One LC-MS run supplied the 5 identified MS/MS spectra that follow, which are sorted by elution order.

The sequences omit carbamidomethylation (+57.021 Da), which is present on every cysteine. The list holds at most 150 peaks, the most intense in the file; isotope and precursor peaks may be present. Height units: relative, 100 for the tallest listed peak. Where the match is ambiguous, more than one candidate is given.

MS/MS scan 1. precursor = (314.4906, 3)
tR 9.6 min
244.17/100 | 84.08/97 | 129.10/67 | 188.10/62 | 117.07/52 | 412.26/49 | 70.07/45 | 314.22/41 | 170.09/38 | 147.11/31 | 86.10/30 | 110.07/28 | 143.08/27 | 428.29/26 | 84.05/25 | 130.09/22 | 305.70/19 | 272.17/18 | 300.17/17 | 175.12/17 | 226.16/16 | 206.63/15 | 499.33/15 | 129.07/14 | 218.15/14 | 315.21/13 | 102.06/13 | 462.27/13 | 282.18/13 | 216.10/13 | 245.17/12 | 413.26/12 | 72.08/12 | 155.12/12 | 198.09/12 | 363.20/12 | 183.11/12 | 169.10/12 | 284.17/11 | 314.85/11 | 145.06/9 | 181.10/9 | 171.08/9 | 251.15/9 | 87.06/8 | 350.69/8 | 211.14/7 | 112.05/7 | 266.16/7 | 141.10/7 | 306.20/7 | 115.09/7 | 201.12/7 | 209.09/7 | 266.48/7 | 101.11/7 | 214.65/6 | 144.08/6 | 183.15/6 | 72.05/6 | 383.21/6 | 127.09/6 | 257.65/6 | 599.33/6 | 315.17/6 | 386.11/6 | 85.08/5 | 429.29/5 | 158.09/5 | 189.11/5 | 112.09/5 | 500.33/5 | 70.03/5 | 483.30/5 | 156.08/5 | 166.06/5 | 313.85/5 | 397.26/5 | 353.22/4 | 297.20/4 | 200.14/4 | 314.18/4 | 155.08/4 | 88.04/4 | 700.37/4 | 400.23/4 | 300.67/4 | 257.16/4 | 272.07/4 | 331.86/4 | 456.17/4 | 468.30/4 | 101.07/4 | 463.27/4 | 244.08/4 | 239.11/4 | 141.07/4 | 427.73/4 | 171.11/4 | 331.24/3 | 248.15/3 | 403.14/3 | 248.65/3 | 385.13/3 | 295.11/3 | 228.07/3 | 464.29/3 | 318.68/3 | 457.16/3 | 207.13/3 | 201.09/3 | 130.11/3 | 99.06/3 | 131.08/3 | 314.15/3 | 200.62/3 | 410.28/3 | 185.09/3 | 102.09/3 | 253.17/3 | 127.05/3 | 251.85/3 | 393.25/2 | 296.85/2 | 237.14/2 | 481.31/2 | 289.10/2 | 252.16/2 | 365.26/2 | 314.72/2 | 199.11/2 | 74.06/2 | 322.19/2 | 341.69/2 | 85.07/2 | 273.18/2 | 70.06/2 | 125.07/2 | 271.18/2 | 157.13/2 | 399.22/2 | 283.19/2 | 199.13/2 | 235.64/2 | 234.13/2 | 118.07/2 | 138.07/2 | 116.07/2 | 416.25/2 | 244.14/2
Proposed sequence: QCNAAIHK - fairly confident
Peak annotations:
m/z 74.06: y(1)++
m/z 84.05: imm(Q-NH3)
m/z 84.08: imm(K-NH3)
m/z 85.08: imm(K-NH3) M+1
m/z 86.10: imm(L/I)
m/z 87.06: imm(N)
m/z 101.07: a(1)+
m/z 101.11: imm(K)
m/z 110.07: imm(H)
m/z 129.10: y(1)-H2O+
m/z 130.09: y(1)-NH3+
m/z 130.11: y(1)-H2O+ M+1
m/z 147.11: y(1)+
m/z 199.13: y(3)++
m/z 266.16: y(2)-H2O+
m/z 272.07: b(2)-NH3+
m/z 284.17: y(2)+
m/z 289.10: b(2)+
m/z 318.68: y(6)-NH3++
m/z 385.13: b(3)-H2O+
m/z 386.11: b(3)-NH3+
m/z 397.26: y(3)+
m/z 403.14: b(3)+
m/z 456.17: b(4)-H2O+
m/z 468.30: y(4)+

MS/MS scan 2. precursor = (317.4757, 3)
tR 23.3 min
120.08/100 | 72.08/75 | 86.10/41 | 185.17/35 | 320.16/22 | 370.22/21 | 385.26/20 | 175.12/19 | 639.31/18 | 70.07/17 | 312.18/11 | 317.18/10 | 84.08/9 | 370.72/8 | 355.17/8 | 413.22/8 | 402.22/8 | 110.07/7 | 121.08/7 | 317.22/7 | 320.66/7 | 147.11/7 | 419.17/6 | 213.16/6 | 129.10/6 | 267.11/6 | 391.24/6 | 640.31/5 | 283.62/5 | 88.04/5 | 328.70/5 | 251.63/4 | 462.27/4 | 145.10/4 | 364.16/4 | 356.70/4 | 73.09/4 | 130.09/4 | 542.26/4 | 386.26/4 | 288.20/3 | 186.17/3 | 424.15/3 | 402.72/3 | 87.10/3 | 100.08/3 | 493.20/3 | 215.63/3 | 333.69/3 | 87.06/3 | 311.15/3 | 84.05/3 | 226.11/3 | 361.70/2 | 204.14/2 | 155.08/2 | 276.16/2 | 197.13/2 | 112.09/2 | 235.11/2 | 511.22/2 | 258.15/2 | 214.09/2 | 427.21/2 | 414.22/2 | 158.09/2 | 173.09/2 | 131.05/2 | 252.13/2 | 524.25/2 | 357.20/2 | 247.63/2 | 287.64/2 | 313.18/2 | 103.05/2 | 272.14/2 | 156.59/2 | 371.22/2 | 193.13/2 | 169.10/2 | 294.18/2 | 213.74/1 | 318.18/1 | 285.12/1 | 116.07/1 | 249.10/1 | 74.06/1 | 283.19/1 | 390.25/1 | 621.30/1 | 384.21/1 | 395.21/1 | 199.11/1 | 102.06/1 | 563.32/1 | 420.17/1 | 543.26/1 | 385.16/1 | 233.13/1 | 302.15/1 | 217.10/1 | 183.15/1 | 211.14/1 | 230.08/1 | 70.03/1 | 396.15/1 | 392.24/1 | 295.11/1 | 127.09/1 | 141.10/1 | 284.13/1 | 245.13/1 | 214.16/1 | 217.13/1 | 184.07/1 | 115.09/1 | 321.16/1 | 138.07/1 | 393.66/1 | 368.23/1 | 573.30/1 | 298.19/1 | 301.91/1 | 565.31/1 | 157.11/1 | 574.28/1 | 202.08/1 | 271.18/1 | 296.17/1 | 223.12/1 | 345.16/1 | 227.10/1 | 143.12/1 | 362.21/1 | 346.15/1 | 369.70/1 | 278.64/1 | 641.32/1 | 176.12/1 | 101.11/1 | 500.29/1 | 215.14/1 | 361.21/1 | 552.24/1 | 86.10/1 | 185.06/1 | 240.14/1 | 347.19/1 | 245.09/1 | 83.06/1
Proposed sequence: FNDFDHR - fairly confident
Peak annotations:
m/z 87.06: imm(N)
m/z 88.04: imm(D)
m/z 110.07: imm(H)
m/z 112.09: imm(R-NH3)
m/z 120.08: imm(F)
m/z 121.08: imm(F) M+1
m/z 156.59: y(2)++
m/z 157.11: y(1)-H2O+
m/z 158.09: y(1)-NH3+
m/z 175.12: y(1)+
m/z 176.12: y(1)+ M+1
m/z 245.09: b(2)-NH3+
m/z 278.64: y(4)-H2O++
m/z 287.64: y(4)++
m/z 312.18: y(2)+
m/z 313.18: y(2)+ M+1
m/z 345.16: y(5)++
m/z 393.66: y(6)-NH3++
m/z 427.21: y(3)+
m/z 574.28: y(4)+

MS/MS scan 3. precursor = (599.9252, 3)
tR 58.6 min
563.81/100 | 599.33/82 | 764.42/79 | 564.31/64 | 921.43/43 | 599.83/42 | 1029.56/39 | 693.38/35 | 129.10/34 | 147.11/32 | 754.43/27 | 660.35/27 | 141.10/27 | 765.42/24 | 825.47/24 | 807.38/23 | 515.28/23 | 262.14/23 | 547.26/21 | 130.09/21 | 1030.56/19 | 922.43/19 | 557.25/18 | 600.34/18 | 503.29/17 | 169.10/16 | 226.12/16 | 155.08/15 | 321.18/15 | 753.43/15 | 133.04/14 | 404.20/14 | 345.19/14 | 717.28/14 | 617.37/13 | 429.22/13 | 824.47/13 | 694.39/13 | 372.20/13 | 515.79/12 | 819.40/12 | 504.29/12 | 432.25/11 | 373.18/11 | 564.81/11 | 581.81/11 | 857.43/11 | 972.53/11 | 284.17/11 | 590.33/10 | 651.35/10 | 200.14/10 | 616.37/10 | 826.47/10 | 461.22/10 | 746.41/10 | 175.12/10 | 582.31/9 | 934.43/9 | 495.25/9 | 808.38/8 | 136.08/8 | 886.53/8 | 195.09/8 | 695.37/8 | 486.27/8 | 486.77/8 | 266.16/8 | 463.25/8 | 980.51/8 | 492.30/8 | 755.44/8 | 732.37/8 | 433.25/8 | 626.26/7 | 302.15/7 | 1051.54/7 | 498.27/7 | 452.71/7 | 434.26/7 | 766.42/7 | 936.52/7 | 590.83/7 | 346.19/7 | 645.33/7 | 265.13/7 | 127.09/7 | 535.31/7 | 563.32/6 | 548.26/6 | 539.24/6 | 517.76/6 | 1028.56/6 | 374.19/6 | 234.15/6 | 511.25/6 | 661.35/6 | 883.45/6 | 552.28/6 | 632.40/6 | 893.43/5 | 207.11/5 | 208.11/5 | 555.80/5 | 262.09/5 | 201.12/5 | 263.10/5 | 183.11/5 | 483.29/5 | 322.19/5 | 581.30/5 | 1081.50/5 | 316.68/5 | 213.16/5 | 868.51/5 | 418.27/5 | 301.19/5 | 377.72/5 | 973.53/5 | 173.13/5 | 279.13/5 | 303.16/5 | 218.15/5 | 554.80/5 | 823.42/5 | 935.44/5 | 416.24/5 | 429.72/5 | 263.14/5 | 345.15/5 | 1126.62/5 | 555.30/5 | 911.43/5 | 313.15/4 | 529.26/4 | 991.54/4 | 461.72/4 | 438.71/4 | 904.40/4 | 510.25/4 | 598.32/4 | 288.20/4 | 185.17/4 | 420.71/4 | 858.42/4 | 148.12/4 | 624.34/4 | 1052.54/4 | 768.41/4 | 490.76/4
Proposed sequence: GHGTGFCFDSSFDVHK - fairly confident
Peak annotations:
m/z 129.10: y(1)-H2O+
m/z 130.09: y(1)-NH3+
m/z 133.04: imm(C(cam))
m/z 147.11: y(1)+
m/z 148.12: y(1)+ M+1
m/z 195.09: b(2)+
m/z 266.16: y(2)-H2O+
m/z 279.13: b(6)++
m/z 284.17: y(2)+
m/z 498.27: y(4)+
m/z 529.26: a(6)+
m/z 539.24: b(6)-H2O+
m/z 557.25: b(6)+
m/z 645.33: y(5)+
m/z 717.28: b(7)+
m/z 732.37: y(6)+
m/z 819.40: y(7)+
m/z 934.43: y(8)+
m/z 935.44: y(8)+ M+1
m/z 1081.50: y(9)+
Likely co-fragmented peptide: FRQDLM[+15.9949]NIAGTTLSSK (3+), giving y(2)+ 234.15, y(3)+ 321.18, y(4)+ 434.26, y(5)+ 535.31, b(4)+ 547.26, b(5)+ 660.35, y(7)+ 693.38, y(8)+ 764.42, b(6)+ 807.38, b(7)+ 921.43, y(10)+ 991.54

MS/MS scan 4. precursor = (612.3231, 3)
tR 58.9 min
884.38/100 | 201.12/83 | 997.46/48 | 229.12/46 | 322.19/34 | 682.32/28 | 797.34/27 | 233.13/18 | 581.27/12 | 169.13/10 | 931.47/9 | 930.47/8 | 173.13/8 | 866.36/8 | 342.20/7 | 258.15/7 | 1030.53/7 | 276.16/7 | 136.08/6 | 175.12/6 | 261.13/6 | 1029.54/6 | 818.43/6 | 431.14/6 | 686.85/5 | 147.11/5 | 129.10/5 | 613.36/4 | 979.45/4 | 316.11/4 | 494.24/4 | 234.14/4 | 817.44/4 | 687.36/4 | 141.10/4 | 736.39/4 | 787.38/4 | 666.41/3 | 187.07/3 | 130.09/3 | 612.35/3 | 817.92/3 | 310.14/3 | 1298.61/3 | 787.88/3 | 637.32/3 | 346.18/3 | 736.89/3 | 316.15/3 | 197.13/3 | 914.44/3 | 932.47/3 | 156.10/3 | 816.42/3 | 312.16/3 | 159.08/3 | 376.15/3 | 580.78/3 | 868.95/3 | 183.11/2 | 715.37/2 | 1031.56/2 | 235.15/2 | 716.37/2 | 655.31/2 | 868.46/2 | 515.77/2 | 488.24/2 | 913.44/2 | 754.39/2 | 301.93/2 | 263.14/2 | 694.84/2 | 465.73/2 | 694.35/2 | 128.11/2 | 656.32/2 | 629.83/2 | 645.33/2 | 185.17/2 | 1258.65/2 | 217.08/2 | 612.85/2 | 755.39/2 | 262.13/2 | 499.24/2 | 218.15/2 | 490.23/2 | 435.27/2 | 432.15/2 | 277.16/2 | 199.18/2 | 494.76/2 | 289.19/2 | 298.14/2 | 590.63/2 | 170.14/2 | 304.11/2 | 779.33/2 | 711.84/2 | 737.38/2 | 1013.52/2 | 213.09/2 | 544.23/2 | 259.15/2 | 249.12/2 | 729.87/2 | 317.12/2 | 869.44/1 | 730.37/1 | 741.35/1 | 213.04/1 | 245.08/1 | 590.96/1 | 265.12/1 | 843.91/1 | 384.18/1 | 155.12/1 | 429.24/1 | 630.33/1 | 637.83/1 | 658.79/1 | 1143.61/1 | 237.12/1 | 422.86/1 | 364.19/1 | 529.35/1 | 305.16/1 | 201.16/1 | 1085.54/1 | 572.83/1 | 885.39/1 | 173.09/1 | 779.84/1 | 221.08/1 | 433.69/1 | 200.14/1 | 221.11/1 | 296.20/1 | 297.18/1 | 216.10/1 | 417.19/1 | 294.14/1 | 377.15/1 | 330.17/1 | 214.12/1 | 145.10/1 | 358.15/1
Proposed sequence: VTYVVIGDGRDEEIAAK - confident
Peak annotations:
m/z 129.10: y(1)-H2O+
m/z 130.09: y(1)-NH3+
m/z 136.08: imm(Y)
m/z 145.10: y(3)++
m/z 147.11: y(1)+
m/z 173.13: a(2)+
m/z 183.11: b(2)-H2O+
m/z 200.14: y(2)-H2O+
m/z 201.12: b(2)+
m/z 218.15: y(2)+
m/z 289.19: y(3)+
m/z 346.18: b(3)-H2O+
m/z 364.19: b(3)+
m/z 494.76: y(9)++
m/z 580.78: y(11)++
m/z 637.32: y(12)++
m/z 637.83: y(12)++ M+1
m/z 686.85: y(13)++
m/z 687.36: y(13)++ M+1
m/z 736.39: y(14)++
m/z 736.89: y(14)++ M+1
m/z 817.92: y(15)++
m/z 1085.54: y(10)-H2O+
Likely co-fragmented peptide: DIISDTSGDFR (2+), giving y(1)+ 175.12, b(2)+ 229.12, y(2)+ 322.19, b(3)+ 342.20, b(4)+ 429.24, y(4)+ 494.24, y(5)+ 581.27, y(6)+ 682.32, y(7)+ 797.34, y(8)+ 884.38, y(9)+ 997.46

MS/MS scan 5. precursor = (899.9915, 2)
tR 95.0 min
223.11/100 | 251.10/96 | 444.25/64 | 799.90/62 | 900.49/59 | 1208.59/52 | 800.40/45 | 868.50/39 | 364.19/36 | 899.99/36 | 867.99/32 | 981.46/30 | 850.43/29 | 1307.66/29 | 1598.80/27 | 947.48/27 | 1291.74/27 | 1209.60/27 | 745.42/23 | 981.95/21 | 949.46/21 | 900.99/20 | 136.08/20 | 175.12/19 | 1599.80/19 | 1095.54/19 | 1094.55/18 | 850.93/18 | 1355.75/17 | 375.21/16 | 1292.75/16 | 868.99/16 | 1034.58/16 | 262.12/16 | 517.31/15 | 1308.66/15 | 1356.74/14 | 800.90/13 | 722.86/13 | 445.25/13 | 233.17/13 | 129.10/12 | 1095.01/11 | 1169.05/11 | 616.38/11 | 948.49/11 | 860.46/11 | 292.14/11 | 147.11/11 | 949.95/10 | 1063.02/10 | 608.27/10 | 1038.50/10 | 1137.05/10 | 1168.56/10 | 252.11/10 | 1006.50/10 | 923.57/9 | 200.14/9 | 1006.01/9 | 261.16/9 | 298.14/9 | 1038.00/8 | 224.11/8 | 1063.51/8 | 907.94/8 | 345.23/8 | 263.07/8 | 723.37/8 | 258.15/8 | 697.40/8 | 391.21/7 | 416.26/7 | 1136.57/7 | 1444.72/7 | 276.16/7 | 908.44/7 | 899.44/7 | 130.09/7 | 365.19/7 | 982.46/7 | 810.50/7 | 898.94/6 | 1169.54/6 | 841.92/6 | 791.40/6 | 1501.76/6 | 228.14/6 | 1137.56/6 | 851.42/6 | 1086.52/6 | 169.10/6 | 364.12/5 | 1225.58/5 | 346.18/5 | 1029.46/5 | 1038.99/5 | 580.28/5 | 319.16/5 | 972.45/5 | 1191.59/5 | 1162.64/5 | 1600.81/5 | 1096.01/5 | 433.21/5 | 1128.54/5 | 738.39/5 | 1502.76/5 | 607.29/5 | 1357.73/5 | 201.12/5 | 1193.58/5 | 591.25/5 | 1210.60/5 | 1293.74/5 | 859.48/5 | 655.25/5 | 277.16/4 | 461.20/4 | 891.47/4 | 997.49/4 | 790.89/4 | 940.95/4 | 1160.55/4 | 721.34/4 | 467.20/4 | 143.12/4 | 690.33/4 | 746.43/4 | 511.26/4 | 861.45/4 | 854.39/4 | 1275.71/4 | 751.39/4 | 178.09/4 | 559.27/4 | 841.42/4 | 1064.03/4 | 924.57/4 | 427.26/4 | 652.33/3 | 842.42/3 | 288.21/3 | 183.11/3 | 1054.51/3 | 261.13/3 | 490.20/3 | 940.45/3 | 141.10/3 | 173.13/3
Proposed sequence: NRELAILLGM[+15.9949]LDPAEK - fairly confident
Peak annotations:
m/z 129.10: y(1)-H2O+
m/z 130.09: y(1)-NH3+
m/z 147.11: y(1)+
m/z 258.15: y(2)-H2O+
m/z 276.16: y(2)+
m/z 444.25: y(4)+
m/z 445.25: y(4)+ M+1
m/z 559.27: y(5)+
m/z 697.40: b(6)+
m/z 810.50: b(7)+
m/z 867.99: p-CH4SO++
m/z 868.50: p-CH4SO++ M+1
m/z 868.99: p-CH4SO++ M+2
m/z 891.47: p-NH3++
m/z 899.99: p++
m/z 900.49: p++ M+1
m/z 900.99: p++ M+2
m/z 923.57: b(8)+
m/z 924.57: b(8)+ M+1
m/z 1291.74: b(12)-CH4SO+
m/z 1292.75: b(12)-CH4SO+ M+1
m/z 1293.74: b(12)-CH4SO+ M+2
m/z 1355.75: b(12)+
m/z 1356.74: b(12)+ M+1
Likely co-fragmented peptide: SYLFNIM[+15.9949]DTPGHVNFSDEVTAGLR (3+), giving y(1)+ 175.12, b(2)+ 251.10, y(2)+ 288.21, y(3)+ 345.23, b(3)+ 364.19, y(4)+ 416.26, y(5)+ 517.31, y(6)+ 616.38, y(7)+ 745.42, y(8)+ 860.46, y(9)+ 947.48, y(10)+ 1094.55, y(11)+ 1208.59, y(12)+ 1307.66, y(13)+ 1444.72, y(15)+ 1598.80

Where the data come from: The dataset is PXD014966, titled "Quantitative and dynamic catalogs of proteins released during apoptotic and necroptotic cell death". The origin of the sample is Homo sapiens. The study maps proteins released by human myeloid cells undergoing TNF-induced apoptosis or necroptosis using label-free proteomics in time-course experiments. These runs are total proteomes of cells treated with vehicle, a caspase inhibitor, or TNF plus a SMAC mimetic for 1 to 7 hours. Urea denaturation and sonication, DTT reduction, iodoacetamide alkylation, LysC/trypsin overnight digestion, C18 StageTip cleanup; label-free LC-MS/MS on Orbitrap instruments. Sample conditions: time: 7 h; method: label-free. The proteins had been digested by trypsin. Precursors were fragmented using HCD.